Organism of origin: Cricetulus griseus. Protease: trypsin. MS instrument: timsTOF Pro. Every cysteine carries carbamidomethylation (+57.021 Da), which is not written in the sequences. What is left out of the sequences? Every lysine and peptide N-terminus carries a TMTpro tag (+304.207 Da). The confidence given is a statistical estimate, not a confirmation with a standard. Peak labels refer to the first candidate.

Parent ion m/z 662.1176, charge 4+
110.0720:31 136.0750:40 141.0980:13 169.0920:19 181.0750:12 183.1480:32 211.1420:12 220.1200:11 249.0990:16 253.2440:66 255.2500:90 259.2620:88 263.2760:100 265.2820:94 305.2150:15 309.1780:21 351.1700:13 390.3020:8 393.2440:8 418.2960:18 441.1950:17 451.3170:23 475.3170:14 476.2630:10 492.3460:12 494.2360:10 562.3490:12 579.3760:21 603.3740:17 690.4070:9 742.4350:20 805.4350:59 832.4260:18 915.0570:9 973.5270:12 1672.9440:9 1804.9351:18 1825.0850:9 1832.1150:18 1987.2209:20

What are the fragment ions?
m/z 110.0720: imm(H)
m/z 136.0750: imm(Y)
m/z 305.2150: whole tag
m/z 390.3020: a1
m/z 418.2960: b1
m/z 451.3170: y1
m/z 475.3170: b2
m/z 494.2360: int(HQLD)
m/z 562.3490: y2-NH3
m/z 579.3760: y2
m/z 603.3740: b3
m/z 690.4070: b4
m/z 742.4350: y3
m/z 805.4350: b5
m/z 973.5270: b7
m/z 1804.9351: b14

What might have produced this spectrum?
#1 LGQSDPAPLQHQLDVYQK, probability 0.99